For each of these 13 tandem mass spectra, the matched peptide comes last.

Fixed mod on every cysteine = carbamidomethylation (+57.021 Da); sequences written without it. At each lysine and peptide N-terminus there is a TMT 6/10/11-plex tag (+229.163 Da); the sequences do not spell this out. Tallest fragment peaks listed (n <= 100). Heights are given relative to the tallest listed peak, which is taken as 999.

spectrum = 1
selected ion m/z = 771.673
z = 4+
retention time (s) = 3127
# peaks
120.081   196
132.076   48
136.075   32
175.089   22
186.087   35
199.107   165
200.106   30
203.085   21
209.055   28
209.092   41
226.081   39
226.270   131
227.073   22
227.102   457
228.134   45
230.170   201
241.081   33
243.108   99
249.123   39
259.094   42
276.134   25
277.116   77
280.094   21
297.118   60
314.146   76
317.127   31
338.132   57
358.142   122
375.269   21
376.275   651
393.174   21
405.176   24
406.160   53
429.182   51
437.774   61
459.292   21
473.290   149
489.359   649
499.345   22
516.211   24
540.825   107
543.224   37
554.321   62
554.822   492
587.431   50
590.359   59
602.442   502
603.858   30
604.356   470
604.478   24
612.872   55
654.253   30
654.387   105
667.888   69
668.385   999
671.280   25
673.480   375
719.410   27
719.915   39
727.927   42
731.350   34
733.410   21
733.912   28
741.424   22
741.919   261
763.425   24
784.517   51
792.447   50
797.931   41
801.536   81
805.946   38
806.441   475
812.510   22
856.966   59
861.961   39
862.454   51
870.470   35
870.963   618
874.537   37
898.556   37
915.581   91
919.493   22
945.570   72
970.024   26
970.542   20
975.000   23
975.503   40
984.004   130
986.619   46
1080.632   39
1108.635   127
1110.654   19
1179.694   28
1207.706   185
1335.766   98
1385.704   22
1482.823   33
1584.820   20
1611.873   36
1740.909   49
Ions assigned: b8^2 = 668.39, y1 = 376.28, y2 = 489.36, b11^2 = 870.96, y3 = 602.44, b6^2 = 554.82, b10^2 = 806.44, b7^2 = 604.36, internal EP = 227.10, y4 = 673.48, b9^2 = 741.92, whole tag = 230.17, immonium F = 120.08, b7 = 1207.71, internal EP-28 = 199.11, b5^2 = 473.29, b13^2 = 984.00, b6 = 1108.64, internal PEM = 358.14, internal NQ = 243.11, b8 = 1335.77, y6 = 915.58, y5 = 801.54, internal FE = 277.12, internal ANQ = 314.15, b5 = 945.57, b4^2 = 437.77, internal FEE = 406.16, b11-17^2 = 862.45, internal PEMA = 429.18, y5-17 = 784.52, b1 = 587.43, b11 = 1740.91, y7 = 986.62, internal VQ = 228.13, internal EP-18 = 209.09, b10-17^2 = 797.93, b13-17^2 = 975.50, b11-18^2 = 861.96, internal FE-28 = 249.12, internal PEMAN = 543.22, y6-17 = 898.56, b4 = 874.54, b10 = 1611.87, internal AN = 186.09, b9 = 1482.82, immonium Y = 136.08, internal MAN = 317.13, b9-17^2 M+1 = 733.91, internal PEMANQ = 671.28, internal QF = 276.13, internal QFE = 405.18, b13-18^2 = 975.00, internal MA-28 = 175.09, b12^2 = 919.49, internal MA = 203.09, b9-17^2 = 733.41, y12-17 = 1584.82
Sequence: KTGEAYVQFEEPEMANQALLK
Match probability: 99%
Could also be: -
Share of listed intensity explained: 84% | Stretches of unproven order: T2-E4

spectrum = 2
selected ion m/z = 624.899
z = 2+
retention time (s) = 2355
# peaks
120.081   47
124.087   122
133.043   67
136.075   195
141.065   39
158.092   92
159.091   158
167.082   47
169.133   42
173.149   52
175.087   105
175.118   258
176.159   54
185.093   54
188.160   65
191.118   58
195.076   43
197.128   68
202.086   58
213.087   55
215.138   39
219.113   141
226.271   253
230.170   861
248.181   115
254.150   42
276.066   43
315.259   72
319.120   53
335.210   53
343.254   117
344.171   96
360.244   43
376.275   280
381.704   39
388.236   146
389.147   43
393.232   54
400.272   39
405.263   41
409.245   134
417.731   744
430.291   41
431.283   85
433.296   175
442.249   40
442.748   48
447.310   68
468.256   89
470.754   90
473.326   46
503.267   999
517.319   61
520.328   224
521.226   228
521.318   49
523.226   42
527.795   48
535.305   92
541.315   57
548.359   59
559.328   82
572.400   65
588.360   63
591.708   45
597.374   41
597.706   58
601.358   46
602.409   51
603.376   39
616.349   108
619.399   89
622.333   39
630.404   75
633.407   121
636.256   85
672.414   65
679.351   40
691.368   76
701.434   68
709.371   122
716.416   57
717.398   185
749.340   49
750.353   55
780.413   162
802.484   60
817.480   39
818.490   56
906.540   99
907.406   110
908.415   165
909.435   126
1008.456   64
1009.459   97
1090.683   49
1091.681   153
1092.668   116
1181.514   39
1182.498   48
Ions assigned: whole tag = 230.17, y1 = 376.28, b1 = 343.25, y7 = 906.54, y4 = 619.40, b4 = 630.40, a1 = 315.26, b5 = 701.43, y2 = 447.31, b3 = 517.32, b6 = 802.48, y3 = 548.36, a4 = 602.41, b2 = 430.29
Sequence: LSSLATAK
Match probability: 90%
Could also be: -
Share of listed intensity explained: 19% | Stretches of unproven order: none

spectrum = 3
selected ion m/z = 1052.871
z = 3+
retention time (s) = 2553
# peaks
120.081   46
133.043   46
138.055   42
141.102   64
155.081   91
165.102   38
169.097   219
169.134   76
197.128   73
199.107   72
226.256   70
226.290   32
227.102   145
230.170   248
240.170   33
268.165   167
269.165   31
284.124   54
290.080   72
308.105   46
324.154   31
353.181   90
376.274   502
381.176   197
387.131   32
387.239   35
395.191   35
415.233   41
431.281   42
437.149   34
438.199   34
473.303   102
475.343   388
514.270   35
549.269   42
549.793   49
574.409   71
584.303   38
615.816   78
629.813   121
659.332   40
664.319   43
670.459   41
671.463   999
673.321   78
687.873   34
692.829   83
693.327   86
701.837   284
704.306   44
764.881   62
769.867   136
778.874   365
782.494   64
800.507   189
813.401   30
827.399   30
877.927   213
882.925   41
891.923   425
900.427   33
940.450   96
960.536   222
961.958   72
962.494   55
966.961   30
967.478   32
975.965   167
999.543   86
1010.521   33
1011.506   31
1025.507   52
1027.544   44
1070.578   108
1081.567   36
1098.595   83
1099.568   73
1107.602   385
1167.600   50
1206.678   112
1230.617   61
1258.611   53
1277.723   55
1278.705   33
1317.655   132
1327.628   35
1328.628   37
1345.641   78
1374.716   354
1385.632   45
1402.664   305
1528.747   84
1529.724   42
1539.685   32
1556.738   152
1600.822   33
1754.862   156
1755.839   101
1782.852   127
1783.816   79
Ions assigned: y4 = 671.46, y1 = 376.27, b17^2 = 891.92, y2 = 475.34, y7 = 1107.60, b15^2 = 778.87, b13 = 1402.66, b13^2 = 701.84, whole tag = 230.17, y6 = 960.54, internal PA = 169.10, internal PGPE = 381.18, y5 = 800.51, internal PAV = 268.17, b19^2 = 975.97, b15 = 1556.74, internal PE = 227.10, b15-18^2 = 769.87, a12 = 1317.66, b17 = 1782.85, b11^2 = 629.81, y8 = 1206.68, b2 = 473.30, b18^2 = 940.45, internal GP = 155.08, b13-17^2 = 693.33, a15 = 1528.75, b10 = 1098.60, b13-18^2 = 692.83, b12^2 = 673.32, b12 = 1345.64, internal PV-28 = 169.13, internal PV = 197.13, internal PE-28 = 199.11, internal CE = 290.08, y3 = 574.41, y5-18 = 782.49, internal PA-28 = 141.10, a11 = 1230.62, y9 = 1277.72, internal GPE = 284.12, b11 = 1258.61, b20^2 = 1025.51, b10^2 = 549.79, internal FC = 308.11, immonium F = 120.08, immonium C(cam) = 133.04, b13-17 = 1385.63, b9 = 1027.54, internal PAVFCE = 704.31, b12-18^2 = 664.32, internal PGPEPA = 549.27, b17-18^2 = 882.93, internal PAVF = 415.23, b12-17 = 1328.63, b10-17 = 1081.57, b9^2 = 514.27, internal PEPA = 395.19, b12-18 = 1327.63, internal FCE = 437.15, b9-17 = 1010.52, internal CEP = 387.13, internal PEP = 324.15, b16^2 = 827.40, b19-18^2 = 966.96
Sequence: SRPNASGGAACSGPGPEPAVFCEPVVK
Match probability: 99%
Could also be: -
Share of listed intensity explained: 78% | Stretches of unproven order: S1-R2, P3-A9, P14-G15

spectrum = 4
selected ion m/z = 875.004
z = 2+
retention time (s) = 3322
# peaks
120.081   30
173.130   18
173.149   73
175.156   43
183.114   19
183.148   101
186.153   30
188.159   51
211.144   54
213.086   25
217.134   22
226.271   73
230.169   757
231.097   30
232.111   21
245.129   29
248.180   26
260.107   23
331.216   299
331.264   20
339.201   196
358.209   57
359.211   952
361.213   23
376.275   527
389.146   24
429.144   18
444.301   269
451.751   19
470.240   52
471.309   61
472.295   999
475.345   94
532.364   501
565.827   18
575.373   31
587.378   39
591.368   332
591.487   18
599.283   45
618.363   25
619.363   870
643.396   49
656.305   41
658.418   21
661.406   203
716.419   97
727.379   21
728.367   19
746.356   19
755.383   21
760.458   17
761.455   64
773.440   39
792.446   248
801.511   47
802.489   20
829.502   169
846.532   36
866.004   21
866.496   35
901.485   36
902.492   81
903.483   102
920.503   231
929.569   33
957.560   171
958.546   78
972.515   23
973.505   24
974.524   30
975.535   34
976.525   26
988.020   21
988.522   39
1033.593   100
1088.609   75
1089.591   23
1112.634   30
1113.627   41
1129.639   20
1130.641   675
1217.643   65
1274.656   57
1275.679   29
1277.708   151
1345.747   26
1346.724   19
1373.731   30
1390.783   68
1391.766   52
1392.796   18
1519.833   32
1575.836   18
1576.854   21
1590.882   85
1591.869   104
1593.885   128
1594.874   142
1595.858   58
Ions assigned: b2 = 472.30, b1 = 359.21, b3 = 619.36, whole tag = 230.17, y8 = 1130.64, y1 = 376.28, y3 = 532.36, a3 = 591.37, a1 = 331.22, a2 = 444.30, y5 = 792.45, y6 = 920.50, y4 = 661.41, internal PIQ = 339.20, b6 = 957.56, b5 = 829.50, y9 = 1277.71, y6-17 = 903.48, internal PI-28 = 183.15, y7 = 1033.59, b4 = 716.42, y2 = 475.35, y6-18 = 902.49, b7 = 1088.61, y10 = 1390.78, b8 = 1217.64, b9 = 1274.66, internal LFP = 358.21, internal PI = 211.14, internal PIQM = 470.24, y4-18 = 643.40, a5 = 801.51, internal PIQME = 599.28, internal PIQMEG = 656.31, y8-17 = 1113.63, precursor-17^2 = 866.50, a6 = 929.57, immonium F = 120.08, y8-18 = 1112.63, b10 = 1373.73, internal FP = 245.13, internal QME = 389.15, internal QM = 260.11, internal FP-28 = 217.13, internal QM-28 = 232.11, precursor-18^2 = 866.00, y6-18^2 = 451.75, y8^2 = 565.83
Sequence: ELFPIQMEGVK
Match probability: 99%
Could also be: -
Share of listed intensity explained: 82% | Stretches of unproven order: none

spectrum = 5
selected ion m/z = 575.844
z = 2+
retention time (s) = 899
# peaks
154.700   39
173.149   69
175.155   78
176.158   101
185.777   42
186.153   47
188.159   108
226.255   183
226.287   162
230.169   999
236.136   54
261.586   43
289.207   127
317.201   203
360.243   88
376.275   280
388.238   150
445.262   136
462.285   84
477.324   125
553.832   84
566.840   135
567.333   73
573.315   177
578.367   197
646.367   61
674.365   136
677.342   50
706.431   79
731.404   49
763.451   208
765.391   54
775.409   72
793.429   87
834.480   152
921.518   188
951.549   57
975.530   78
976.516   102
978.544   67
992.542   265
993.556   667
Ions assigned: whole tag = 230.17, y1 = 376.28, y5 = 763.45, b1 = 317.20, y3 = 578.37, b4 = 573.32, y6 = 834.48, b2 = 388.24, b3 = 445.26, b5 = 674.37, precursor-18^2 = 566.84, a1 = 289.21, y2 = 477.32, a2 = 360.24, y4 = 706.43, precursor-17^2 = 567.33, b6 = 775.41, a5 = 646.37
Sequence: SAGQTTK
Match probability: 99%
Could also be: -
Share of listed intensity explained: 55% | Stretches of unproven order: none

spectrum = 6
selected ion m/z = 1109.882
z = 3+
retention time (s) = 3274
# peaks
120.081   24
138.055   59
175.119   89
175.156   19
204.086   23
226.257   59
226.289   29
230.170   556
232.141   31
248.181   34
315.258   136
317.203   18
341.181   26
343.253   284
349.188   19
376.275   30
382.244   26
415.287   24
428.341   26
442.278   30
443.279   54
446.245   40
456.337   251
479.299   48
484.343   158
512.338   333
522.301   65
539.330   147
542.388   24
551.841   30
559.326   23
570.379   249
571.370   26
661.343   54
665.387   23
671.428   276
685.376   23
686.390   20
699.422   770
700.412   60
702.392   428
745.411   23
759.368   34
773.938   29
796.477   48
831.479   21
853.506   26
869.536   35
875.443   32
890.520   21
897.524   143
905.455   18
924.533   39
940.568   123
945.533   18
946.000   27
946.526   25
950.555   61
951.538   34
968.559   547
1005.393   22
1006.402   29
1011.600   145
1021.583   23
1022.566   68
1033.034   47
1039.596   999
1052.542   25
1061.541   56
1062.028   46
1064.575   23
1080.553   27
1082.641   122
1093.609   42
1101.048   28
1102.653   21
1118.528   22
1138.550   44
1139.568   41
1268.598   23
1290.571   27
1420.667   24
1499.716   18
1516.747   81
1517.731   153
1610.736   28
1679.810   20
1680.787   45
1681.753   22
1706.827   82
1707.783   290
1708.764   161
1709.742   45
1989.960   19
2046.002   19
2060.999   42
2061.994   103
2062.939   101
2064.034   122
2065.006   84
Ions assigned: whole tag = 230.17, y1 = 175.12, b8^2 = 700.41, y5 = 661.34, b2 = 446.25, y7 = 875.44, b5^2 = 551.84, b9^2 = 773.94, y11 = 1290.57, b12^2 = 946.00, immonium F = 120.08, b4 = 745.41, b3 = 559.33, y9 = 1118.53, b5 = 1102.65, b1 = 317.20
Sequence: SELWKPEAFSQEFGDQDVDLVNCR
Match probability: 90%
Could also be: -
Share of listed intensity explained: 12% | Stretches of unproven order: P6-A8, S10-E12, G14-D15, Q16-D17, V18-D19, L20-C23

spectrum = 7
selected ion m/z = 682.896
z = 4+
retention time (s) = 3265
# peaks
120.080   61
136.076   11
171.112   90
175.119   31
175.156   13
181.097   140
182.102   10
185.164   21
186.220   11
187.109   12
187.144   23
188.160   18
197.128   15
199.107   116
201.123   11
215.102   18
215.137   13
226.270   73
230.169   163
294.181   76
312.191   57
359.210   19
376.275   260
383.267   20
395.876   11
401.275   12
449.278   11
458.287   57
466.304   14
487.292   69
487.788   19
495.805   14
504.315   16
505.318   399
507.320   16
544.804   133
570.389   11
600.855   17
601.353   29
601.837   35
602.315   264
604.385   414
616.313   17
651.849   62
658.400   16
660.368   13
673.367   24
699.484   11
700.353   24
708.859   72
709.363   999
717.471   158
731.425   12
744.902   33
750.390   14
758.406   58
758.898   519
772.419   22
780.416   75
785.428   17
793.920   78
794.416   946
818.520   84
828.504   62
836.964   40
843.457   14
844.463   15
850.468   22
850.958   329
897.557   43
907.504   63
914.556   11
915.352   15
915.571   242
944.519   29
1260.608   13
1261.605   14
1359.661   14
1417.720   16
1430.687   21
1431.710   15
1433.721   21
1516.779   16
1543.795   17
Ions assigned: b8^2 = 709.36, b10^2 = 794.42, b9^2 = 758.90, y3 = 604.39, y2 = 505.32, b11^2 = 850.96, b6^2 = 602.32, y1 = 376.28, y6 = 915.57, whole tag = 230.17, y4 = 717.47, internal PT-18 = 181.10, b5^2 = 544.80, internal PT = 199.11, internal VA = 171.11, y5 = 818.52, y3-17^2 = 294.18, b4^2 = 487.29, b12^2 = 907.50, b7^2 = 651.85, y6^2 = 458.29, internal LPT = 312.19, y6-18 = 897.56, b8-18^2 = 700.35, internal TI-28 = 187.14, b1 = 359.21, internal DV = 215.10, b3 = 616.31, b9 = 1516.78, b8 = 1417.72, internal TI-18 = 197.13, b9-17^2 = 750.39, internal TI = 215.14, internal DV-28 = 187.11, internal PT-18 M+1 = 182.10
Sequence: EQEKDDVDVALLPTIVEK
Match probability: 99%
Could also be: -
Share of listed intensity explained: 83% | Stretches of unproven order: Q2-E3

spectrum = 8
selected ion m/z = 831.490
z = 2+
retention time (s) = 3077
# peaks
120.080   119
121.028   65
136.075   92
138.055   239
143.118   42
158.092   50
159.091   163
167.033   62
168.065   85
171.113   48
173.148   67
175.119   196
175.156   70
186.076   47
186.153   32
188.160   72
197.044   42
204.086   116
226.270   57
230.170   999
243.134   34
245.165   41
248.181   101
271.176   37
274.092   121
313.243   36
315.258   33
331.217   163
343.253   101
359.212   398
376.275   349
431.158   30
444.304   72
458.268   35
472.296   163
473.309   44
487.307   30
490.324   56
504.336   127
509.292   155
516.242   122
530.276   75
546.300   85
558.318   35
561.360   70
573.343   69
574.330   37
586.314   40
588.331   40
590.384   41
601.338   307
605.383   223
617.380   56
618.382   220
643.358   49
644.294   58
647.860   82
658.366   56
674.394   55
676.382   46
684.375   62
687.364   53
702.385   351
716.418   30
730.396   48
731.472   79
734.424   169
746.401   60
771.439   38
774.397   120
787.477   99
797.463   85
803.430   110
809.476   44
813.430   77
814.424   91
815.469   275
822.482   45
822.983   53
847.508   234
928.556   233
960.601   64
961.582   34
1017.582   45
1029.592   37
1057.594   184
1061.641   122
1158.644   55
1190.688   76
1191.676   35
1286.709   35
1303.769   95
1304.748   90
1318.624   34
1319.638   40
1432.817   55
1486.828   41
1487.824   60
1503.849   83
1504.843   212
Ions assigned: whole tag = 230.17, b1 = 359.21, b4 = 702.39, y1 = 376.28, b3 = 601.34, b5 = 815.47, y5 = 847.51, b6 = 928.56, y3 = 605.38, b7 = 1057.59, y4 = 734.42, b2 = 472.30, a1 = 331.22, y2 = 504.34, y7 = 1061.64, a5 = 787.48, y9 = 1303.77, b5-18 = 797.46, y8 = 1190.69, a2 = 444.30, a3 = 573.34, y6 = 960.60, b4-18 = 684.38, a4 = 674.39, b8 = 1158.64, precursor-17^2 = 822.98, precursor-18^2 = 822.48, b9 = 1286.71, y2-17 = 487.31, y4-18 = 716.42
Sequence: ELETILETQK
Match probability: 99%
Could also be: -
Share of listed intensity explained: 51% | Stretches of unproven order: none

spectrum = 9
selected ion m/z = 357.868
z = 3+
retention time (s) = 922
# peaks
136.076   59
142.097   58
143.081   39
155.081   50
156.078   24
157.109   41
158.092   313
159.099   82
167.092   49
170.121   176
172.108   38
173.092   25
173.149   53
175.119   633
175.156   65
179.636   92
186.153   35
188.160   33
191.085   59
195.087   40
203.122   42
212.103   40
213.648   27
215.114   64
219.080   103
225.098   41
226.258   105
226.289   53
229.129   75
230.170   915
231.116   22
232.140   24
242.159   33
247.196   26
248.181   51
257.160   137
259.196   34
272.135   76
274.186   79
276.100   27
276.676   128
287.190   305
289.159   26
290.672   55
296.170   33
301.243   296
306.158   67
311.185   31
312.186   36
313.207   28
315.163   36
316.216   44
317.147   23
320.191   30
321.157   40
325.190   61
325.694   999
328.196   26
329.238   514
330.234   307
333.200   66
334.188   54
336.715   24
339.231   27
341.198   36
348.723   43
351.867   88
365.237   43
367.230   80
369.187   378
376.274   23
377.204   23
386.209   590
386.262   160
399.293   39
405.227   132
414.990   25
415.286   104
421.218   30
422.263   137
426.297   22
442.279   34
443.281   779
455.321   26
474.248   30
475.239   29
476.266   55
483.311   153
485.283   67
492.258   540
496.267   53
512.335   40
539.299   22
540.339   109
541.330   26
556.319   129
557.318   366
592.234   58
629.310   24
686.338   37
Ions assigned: whole tag = 230.17, b3 = 443.28, y1 = 175.12, y4 = 492.26, y1-17 = 158.09, b1 = 287.19, b2 = 386.26, y2-17 = 257.16, y3 = 405.23, a3 = 415.29, precursor-18^3 = 351.87, y2 = 274.19, y5-18^2 = 306.16, b4^2 = 290.67, b5^2 = 334.19, y1-18 = 157.11, y6 = 686.34, y5^2 = 315.16, a1 = 259.20, y4-18 = 474.25, y5 = 629.31
Sequence: GVGHSMVR
Match probability: 99%
Could also be: -
Share of listed intensity explained: 39% | Stretches of unproven order: none

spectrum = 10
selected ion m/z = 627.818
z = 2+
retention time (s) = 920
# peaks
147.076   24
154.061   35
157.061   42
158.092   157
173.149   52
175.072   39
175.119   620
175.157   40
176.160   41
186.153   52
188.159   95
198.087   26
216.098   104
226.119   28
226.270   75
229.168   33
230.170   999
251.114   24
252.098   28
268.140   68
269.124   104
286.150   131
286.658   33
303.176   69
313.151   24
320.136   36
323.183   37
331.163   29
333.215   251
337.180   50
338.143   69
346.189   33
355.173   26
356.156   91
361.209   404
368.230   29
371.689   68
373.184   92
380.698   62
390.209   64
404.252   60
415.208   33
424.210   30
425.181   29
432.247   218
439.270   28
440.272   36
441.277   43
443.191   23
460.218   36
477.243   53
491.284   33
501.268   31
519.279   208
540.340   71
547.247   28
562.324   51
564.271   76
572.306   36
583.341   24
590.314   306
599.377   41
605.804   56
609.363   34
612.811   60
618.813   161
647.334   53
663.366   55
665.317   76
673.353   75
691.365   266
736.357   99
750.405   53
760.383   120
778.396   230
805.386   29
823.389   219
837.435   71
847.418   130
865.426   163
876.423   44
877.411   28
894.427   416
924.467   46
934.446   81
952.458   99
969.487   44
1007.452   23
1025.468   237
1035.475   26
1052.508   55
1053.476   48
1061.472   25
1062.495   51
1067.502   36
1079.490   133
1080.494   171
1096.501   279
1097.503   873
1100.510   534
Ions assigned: whole tag = 230.17, y1 = 175.12, y9 = 894.43, b1 = 361.21, b4 = 590.31, b5 = 691.37, a1 = 333.22, b6 = 778.40, y8 = 823.39, b2 = 432.25, b3 = 519.28, b7 = 865.43, precursor-18^2 = 618.81, y1-17 = 158.09, y2-17 = 286.15, b7-18 = 847.42, b6-18 = 760.38, internal SQ = 216.10, b8 = 952.46, y7 = 736.36, y3-17 = 373.18, b8-18 = 934.45, y5 = 564.27, y6 = 665.32, b5-18 = 673.35, a7 = 837.44, y2 = 303.18, y3 = 390.21, a2 = 404.25, a5 = 663.37, a6 = 750.41, y4 = 477.24, a4 = 562.32, b9-18 = 1062.50, a8 = 924.47, y9-18 = 876.42, internal SS-18 = 157.06, internal SS = 175.07, b4-18 = 572.31, y4-17 = 460.22, a3 = 491.28, b3-18 = 501.27, internal ASAT = 331.16, y8-18 = 805.39, y5-17 = 547.25, internal SQ-18 = 198.09, internal SS-28 = 147.08
Sequence: MASATSSSQR
Match probability: 99%
Could also be: -
Share of listed intensity explained: 61% | Stretches of unproven order: none

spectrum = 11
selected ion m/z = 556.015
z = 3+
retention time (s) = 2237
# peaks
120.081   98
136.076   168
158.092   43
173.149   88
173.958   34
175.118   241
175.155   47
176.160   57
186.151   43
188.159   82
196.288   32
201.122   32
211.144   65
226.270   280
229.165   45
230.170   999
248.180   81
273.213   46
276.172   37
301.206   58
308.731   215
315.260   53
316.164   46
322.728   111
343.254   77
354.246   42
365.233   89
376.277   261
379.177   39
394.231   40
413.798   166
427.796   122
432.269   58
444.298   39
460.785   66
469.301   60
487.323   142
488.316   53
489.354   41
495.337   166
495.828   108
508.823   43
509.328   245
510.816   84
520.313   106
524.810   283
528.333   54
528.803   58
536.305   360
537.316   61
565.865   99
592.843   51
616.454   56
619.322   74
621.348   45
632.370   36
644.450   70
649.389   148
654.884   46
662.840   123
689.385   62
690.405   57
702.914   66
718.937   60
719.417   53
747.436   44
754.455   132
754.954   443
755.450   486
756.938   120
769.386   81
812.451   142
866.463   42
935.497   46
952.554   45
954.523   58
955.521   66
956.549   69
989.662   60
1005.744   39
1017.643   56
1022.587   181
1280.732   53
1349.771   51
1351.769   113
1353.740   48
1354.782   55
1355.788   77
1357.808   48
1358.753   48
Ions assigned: whole tag = 230.17, y2 = 536.31, y1 = 376.28, b5^2 = 509.33, y6 = 1022.59, immonium Y = 136.08, y3 = 649.39, y4 = 812.45, b4^2 = 427.80, b2^2 = 322.73, b6^2 = 565.87, b2 = 644.45, b5 = 1017.64, a2 = 616.45
Sequence: GKPLYICK
Match probability: 98%
Could also be: -
Share of listed intensity explained: 32% | Stretches of unproven order: G1-K2, P3-L4

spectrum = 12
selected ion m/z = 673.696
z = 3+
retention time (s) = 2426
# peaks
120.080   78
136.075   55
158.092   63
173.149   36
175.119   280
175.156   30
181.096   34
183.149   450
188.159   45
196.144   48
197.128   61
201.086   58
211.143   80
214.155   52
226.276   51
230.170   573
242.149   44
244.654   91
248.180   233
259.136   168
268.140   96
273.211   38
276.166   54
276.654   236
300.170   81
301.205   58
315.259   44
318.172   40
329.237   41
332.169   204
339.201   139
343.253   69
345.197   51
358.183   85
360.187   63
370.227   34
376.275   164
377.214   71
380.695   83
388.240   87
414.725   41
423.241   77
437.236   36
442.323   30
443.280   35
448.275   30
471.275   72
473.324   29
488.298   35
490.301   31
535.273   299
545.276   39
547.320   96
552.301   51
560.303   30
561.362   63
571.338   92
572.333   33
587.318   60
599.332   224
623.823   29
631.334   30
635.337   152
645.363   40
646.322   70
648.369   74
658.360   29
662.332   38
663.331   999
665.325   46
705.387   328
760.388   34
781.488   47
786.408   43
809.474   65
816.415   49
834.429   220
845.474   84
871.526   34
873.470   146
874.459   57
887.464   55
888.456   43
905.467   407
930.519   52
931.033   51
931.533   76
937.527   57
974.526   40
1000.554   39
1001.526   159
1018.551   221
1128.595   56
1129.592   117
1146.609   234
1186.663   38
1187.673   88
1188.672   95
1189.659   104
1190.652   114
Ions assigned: b4 = 663.33, whole tag = 230.17, internal PI-28 = 183.15, y9 = 905.47, y7 = 705.39, b3 = 535.27, y1 = 175.12, y11 = 1146.61, b4-64 = 599.33, y10 = 1018.55, y8 = 834.43, b7 = 1001.53, a4 = 635.34, b6 = 873.47, internal QPI = 339.20, y11-17 = 1129.59, y5 = 547.32, b2 = 388.24, a6 = 845.47, internal PI = 211.14, y6 = 648.37, b3-64 = 471.28, y3 = 377.21, b6-64 = 809.47, y1-17 = 158.09, y3-17 = 360.19, internal AE = 201.09, b1 = 301.21, b7-64 = 937.53, y11-18 = 1128.60, y9-18 = 887.46, y2 = 276.17, internal IQ-28 = 214.16, internal IQ = 242.15, a1 = 273.21, b5 = 760.39, b2-18 = 370.23, y4 = 490.30, y6-17 = 631.33
Sequence: ASM[Oxidation]QPIQIAEGTGITTR
Match probability: 99%
Could also be: -
Share of listed intensity explained: 61% | Stretches of unproven order: none

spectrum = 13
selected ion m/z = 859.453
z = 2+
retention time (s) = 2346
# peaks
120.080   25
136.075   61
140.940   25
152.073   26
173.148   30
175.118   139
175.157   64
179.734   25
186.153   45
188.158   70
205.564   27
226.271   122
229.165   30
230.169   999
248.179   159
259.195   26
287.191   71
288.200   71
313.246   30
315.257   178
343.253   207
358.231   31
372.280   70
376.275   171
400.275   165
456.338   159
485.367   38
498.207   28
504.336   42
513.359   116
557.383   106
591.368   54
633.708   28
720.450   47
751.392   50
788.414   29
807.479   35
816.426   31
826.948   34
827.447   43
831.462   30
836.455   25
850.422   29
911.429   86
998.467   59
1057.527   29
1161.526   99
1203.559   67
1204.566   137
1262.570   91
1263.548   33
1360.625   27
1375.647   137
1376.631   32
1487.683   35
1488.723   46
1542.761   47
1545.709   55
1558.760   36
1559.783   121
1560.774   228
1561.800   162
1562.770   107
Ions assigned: whole tag = 230.17, b1 = 343.25, a1 = 315.26, y1 = 376.28, b2 = 456.34, y9 = 1375.65, b3 = 557.38, y7 = 1161.53, y8 = 1262.57, y5 = 911.43, immonium Y = 136.08, y6 = 998.47, y3 = 591.37, y4 = 751.39, b4 = 720.45, y2 = 504.34, b5 = 807.48
Sequence: ILTYSCCSQK
Match probability: 99%
Could also be: -
Share of listed intensity explained: 48% | Stretches of unproven order: none

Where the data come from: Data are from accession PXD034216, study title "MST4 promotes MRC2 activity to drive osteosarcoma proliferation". Species: Homo sapiens. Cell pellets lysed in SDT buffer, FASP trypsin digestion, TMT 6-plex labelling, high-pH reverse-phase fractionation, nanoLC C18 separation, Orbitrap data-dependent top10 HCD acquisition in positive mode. Experimental condition: strain: SaOS-2; material: osteosarcoma cells; tmt mix: MST4 overexpression and empty vector control, three replicates each. Proteins were digested with trypsin. Acquired on Orbitrap Fusion with HCD.